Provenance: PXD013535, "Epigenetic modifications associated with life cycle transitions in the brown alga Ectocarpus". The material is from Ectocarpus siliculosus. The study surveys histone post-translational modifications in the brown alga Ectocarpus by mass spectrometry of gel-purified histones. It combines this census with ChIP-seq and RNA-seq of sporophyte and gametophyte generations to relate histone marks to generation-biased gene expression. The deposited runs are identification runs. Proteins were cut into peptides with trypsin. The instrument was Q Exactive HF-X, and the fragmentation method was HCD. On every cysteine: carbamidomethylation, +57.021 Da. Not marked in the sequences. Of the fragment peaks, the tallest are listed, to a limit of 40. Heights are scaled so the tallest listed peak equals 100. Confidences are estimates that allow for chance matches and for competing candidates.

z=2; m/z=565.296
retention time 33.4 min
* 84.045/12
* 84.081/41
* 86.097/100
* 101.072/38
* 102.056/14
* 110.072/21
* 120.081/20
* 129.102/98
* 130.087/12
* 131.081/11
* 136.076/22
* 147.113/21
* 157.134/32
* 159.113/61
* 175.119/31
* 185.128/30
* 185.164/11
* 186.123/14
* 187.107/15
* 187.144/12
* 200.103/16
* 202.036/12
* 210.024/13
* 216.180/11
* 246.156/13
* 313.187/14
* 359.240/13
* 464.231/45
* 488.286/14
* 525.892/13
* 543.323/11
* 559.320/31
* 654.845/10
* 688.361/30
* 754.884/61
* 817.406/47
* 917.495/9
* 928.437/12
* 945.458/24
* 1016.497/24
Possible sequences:
1) IAQEEAELAR (almost certain)
Molecular formula: C47H80N14O18
Bond coverage: 9 of 9
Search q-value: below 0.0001
Protein: Uncharacterized protein (Esi_0026_0095, D8LJL6)
Location: 170-179
Taxon: Ectocarpus siliculosus
Observed mass: 1128.577 Da
Order not shown by the fragments: none
Fragment matches: 84.045 imm(E-18), 86.097 imm(L/I), 101.072 imm(Q), 102.056 imm(E), 157.134 a2, 175.119 y1, 185.128 b2, 200.103 int. AQ, 246.156 y2, 313.187 b3, 359.240 y3, 464.231 y8-18^2+, 488.286 y4, 559.320 y5, 688.361 y6, 817.406 y7, 928.437 y8-17, 945.458 y8, 1016.497 y9